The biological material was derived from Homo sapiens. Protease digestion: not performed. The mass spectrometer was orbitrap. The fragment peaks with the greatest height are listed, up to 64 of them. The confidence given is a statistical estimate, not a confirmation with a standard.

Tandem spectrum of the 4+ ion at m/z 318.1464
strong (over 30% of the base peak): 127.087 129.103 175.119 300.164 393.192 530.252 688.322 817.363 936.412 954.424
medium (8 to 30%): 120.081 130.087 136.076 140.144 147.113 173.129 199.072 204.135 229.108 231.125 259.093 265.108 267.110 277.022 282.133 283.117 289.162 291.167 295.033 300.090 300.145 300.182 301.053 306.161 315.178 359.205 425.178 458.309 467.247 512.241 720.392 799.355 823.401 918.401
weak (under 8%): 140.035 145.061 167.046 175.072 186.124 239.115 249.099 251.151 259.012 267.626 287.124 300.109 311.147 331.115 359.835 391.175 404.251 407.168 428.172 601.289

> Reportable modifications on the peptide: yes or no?
No, there is none to report.

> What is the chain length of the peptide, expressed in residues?
Its length is 11 residues.

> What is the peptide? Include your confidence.
DSLHESAHSMR
Est. probability: 99%

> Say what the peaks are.
m/z 175.072: a2
m/z 175.119: y1
m/z 306.161: y2
m/z 393.192: y3
m/z 425.178: internal HESA
m/z 512.241: y4-H2O
m/z 530.252: y4
m/z 601.289: y5
m/z 688.322: y6
m/z 799.355: y7-H2O
m/z 817.363: y7
m/z 936.412: y8-H2O
m/z 954.424: y8

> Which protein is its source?
Collagen alpha-2(VI) chain (COL6A2, P12110), residues 955 to 965.

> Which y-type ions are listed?
y1, y2, y3, y4, y5, y6, y7 and y8.